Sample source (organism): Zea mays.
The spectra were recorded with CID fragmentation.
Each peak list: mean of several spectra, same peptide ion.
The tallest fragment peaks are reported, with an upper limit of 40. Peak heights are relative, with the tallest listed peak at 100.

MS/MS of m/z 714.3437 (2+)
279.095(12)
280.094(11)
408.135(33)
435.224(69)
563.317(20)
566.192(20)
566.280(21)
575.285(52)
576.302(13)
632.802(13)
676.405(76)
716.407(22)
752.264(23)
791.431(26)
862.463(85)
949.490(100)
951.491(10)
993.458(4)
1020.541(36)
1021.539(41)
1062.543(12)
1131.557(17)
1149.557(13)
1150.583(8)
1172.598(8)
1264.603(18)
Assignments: {"435.224": "y3", "563.317": "y4", "676.405": "y5", "791.431": "y6", "862.463": "y7", "949.490": "y8", "1020.541": "y9", "1149.557": "y10", "575.285": "y10^2", "1264.603": "y11", "632.802": "y11^2", "279.095": "b2", "408.135": "b3", "566.192": "b5", "752.264": "b7", "993.458": "b9", "1131.557": "y10-18", "566.280": "y10-18^2", "1021.539": "y9 isotope"}
Likeliest peptide: YDEASADLKPYR [confident]
Molecular formula: C63H94N16O22
Explained intensity: 89%
Order taken from the database: P10-R12